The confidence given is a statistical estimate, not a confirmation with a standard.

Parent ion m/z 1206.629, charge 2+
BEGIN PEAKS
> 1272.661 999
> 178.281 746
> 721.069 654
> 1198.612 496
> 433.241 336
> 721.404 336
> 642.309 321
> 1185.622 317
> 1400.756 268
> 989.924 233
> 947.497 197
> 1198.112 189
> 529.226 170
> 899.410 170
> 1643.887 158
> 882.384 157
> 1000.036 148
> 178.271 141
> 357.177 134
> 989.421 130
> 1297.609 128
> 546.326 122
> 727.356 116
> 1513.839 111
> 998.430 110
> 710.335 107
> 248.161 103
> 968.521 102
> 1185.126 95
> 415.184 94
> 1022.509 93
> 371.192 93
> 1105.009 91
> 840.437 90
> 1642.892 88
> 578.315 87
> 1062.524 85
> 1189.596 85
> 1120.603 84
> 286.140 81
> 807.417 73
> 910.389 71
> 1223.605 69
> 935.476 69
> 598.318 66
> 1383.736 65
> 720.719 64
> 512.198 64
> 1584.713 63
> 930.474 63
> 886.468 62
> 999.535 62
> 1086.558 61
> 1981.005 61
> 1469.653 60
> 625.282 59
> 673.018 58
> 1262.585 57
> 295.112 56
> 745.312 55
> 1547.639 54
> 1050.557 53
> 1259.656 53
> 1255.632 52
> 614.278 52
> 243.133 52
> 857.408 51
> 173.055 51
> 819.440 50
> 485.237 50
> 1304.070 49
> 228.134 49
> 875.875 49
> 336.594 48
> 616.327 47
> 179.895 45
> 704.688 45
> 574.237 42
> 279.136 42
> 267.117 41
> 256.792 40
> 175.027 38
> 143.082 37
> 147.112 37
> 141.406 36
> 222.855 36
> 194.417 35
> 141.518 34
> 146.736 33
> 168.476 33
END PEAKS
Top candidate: (+43.01)-ELENLQELKPLDQC(+57.02)LIGQTK (highly likely, 90%)
Molecular formula: C103H174N28O36S | Calculated monoisotopic mass: 2411.2366 Da | Neutral mass: 2411.243 Da | Order not fixed by the main ion series: P10-L11, C14-L15, G17-Q18
Peak annotations: 147.11 y1 | 173.06 b1 | 248.16 y2 | 286.14 b2 | 357.18 int. LEN | 371.19 int. LQE | 415.18 b3 | 433.24 y4 | 485.24 int. ENLQ | 512.20 b4-NH3 | 529.23 b4 | 546.33 y5 | 625.28 b5-NH3 | 642.31 b5 | 819.44 y7 | 882.38 b7-NH3 | 899.41 b7 | 930.47 y8-NH3 | 947.50 y8 | 999.54 y17^2 | 1062.52 y9 | 1120.60 y19^2 | 1198.11 precursor-NH3^2 | 1198.61 precursor-NH3^2 iso1 | 1255.63 y11-NH3 | 1272.66 y11 | 1383.74 y12-NH3 | 1400.76 y12 | 1513.84 y13 | 1642.89 y14 | 1643.89 y14 iso1

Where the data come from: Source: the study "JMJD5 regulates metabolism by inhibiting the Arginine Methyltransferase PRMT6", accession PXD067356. The study's record names Homo sapiens and Mus musculus. Sample conditions: genotype: JMJD5 catalytically dead mutant. Digestion enzyme: trypsin. Fragment spectra were generated by HCD and measured on Orbitrap Fusion Lumos.